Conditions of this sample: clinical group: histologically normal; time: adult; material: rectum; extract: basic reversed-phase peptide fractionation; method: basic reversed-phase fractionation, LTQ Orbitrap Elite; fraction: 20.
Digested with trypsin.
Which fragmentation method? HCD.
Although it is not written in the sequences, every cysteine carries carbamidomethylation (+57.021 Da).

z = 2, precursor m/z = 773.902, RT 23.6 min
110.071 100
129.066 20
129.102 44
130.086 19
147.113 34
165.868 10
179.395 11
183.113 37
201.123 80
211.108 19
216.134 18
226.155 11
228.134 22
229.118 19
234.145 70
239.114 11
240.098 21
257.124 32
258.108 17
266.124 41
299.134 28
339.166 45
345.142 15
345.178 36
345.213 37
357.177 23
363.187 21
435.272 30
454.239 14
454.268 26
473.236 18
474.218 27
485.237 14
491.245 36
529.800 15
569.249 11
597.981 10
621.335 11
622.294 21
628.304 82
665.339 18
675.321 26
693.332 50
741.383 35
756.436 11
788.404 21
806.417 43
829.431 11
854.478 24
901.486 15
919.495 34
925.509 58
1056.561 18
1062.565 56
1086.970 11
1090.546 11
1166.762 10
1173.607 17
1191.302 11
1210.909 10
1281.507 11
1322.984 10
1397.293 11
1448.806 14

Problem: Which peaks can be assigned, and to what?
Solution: y1+ +K at 147.113, y2+ +S at 234.145, y3+ +E at 363.187, y4+ +Q at 491.245, y5+ +H at 628.304, y6+ +I at 741.383, y7+ +L at 854.478, y8+ +A at 925.509, y9+ +H at 1062.565, b2+ +EV at 229.118, b3+ +Q at 357.177, b4+ +Q at 485.237, b5+ +H at 622.294, b6+ +A at 693.332, b7+ +L at 806.417, b8+ +I at 919.495, b9+ +H at 1056.561, y1-H2O+ at 129.102, y1-NH3+ at 130.086, y2-H2O+ at 216.134, y3-H2O+ at 345.178, y4-H2O+ at 473.236, y4-NH3+ at 474.218, y10-NH3+ at 1173.607, b2-H2O+ at 211.108, b3-H2O+ at 339.166, b6-H2O+ at 675.321, b7-H2O+ at 788.404, b8-H2O+ at 901.486, a2+ at 201.123, a6+ at 665.339, internal VQ at 228.134, internal QE-H2O at 240.098, internal QQ at 257.124, internal QE at 258.108, internal QH at 266.124, internal QES at 345.142, internal HALI at 435.272, imm. H at 110.071

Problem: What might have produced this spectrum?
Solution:
- EVQQHALIHQESK, probability 0.99

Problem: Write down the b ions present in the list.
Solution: b2, b3, b4, b5, b6, b7, b8 and b9.

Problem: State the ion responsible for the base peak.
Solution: m/z 110.071 is assigned as imm. H, that is, the immonium ion of histidine.

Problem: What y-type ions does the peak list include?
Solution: y1, y2, y3, y4, y5, y6, y7, y8 and y9.

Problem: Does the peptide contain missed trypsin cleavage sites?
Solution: No.